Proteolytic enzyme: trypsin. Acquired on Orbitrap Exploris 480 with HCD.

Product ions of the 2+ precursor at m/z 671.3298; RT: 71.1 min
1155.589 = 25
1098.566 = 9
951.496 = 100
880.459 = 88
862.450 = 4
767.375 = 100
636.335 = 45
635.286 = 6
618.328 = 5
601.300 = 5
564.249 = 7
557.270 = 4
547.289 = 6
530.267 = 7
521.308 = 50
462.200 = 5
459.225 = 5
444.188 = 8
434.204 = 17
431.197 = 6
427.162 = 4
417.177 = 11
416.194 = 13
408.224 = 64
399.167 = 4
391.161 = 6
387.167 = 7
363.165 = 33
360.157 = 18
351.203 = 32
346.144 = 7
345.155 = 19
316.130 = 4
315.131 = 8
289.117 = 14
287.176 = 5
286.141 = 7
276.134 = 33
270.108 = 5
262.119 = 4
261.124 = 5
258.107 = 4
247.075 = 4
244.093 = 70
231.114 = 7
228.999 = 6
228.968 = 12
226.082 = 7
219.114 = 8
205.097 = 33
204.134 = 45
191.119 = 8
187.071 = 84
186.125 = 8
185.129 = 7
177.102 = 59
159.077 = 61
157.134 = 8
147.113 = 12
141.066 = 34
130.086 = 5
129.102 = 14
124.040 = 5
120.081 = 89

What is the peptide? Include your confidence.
{"GEGFALMDLGFGK": "almost certain, 99%"}

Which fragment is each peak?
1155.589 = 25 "y11"
1098.566 = 9 "y10"
951.496 = 100 "y9"
880.459 = 88 "y8"
862.450 = 4 "y8-H2O"
767.375 = 100 "y7"
636.335 = 45 "y6"
635.286 = 6 "n/a"
618.328 = 5 "y6-H2O"
601.300 = 5 "n/a"
564.249 = 7 "n/a"
557.270 = 4 "b6-H2O"
547.289 = 6 "n/a"
530.267 = 7 "n/a"
521.308 = 50 "y5"
462.200 = 5 "b5"
459.225 = 5 "n/a"
444.188 = 8 "b5-H2O"
434.204 = 17 "a5"
431.197 = 6 "internal ALMD"
427.162 = 4 "n/a"
417.177 = 11 "n/a"
416.194 = 13 "n/a"
408.224 = 64 "y4"
399.167 = 4 "n/a"
391.161 = 6 "b4"
387.167 = 7 "n/a"
363.165 = 33 "a4"
360.157 = 18 "internal LMD"
351.203 = 32 "y3"
346.144 = 7 "n/a"
345.155 = 19 "n/a"
316.130 = 4 "n/a"
315.131 = 8 "n/a"
289.117 = 14 "n/a"
287.176 = 5 "n/a"
286.141 = 7 "internal DLG"
276.134 = 33 "internal GFA"
270.108 = 5 "n/a"
262.119 = 4 "internal GFG"
261.124 = 5 "n/a"
258.107 = 4 "n/a"
247.075 = 4 "internal MD"
244.093 = 70 "b3"
231.114 = 7 "n/a"
228.999 = 6 "n/a"
228.968 = 12 "n/a"
226.082 = 7 "b3-H2O"
219.114 = 8 "internal FA"
205.097 = 33 "internal GF"
204.134 = 45 "y2"
191.119 = 8 "internal FA-CO"
187.071 = 84 "b2"
186.125 = 8 "y2-H2O"
185.129 = 7 "internal AL"
177.102 = 59 "internal GF-CO"
159.077 = 61 "a2"
157.134 = 8 "internal AL-CO"
147.113 = 12 "y1"
141.066 = 34 "n/a"
130.086 = 5 "y1-NH3"
129.102 = 14 "y1-H2O"
124.040 = 5 "n/a"
120.081 = 89 "imm(F)"